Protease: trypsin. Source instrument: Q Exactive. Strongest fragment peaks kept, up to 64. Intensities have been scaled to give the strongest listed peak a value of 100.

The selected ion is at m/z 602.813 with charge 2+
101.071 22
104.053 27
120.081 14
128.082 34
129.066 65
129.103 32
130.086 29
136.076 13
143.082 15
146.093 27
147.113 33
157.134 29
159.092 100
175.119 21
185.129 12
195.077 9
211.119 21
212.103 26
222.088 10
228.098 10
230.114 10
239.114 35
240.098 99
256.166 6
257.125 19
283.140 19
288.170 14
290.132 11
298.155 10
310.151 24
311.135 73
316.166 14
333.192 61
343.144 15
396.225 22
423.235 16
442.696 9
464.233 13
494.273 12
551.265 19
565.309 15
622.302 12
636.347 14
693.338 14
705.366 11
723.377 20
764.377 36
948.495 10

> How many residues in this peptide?
The peptide has 11 residues.

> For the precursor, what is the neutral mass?
1203.611 Da, i.e. (m/z − 1.00728) × 2.

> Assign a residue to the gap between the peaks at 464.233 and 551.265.
They sit 87.032 apart, and that matches serine (S) (residue mass 87.032).

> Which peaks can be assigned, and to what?
147.11,y1 +K
333.19,y2 +W
464.23,y3 +M
551.27,y4 +S
622.30,y5 +A
693.34,y6 +A
764.38,y7 +A
948.50,y9 +AI
257.13,b2 +QQ
129.10,y1-H2O
130.09,y1-NH3
316.17,y2-NH3
239.11,b2-H2O
240.10,b2-NH3
310.15,b3-H2O
311.14,b3-NH3
423.24,b4-H2O
494.27,b5-H2O
565.31,b6-H2O
636.35,b7-H2O
723.38,b8-H2O
101.07,a1
143.08,AA internal
157.13,AI-CO internal
185.13,AI internal
212.10,AAS-H2O internal
230.11,AAS internal
256.17,AIA internal
104.05,immonium M
159.09,immonium W

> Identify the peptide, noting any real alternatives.
QQAIAAASMWK
Confidence: 0.99

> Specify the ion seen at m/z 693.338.
That's y6 at m/z 693.338, in other words the last 6 residues (AASMWK), charge 1+.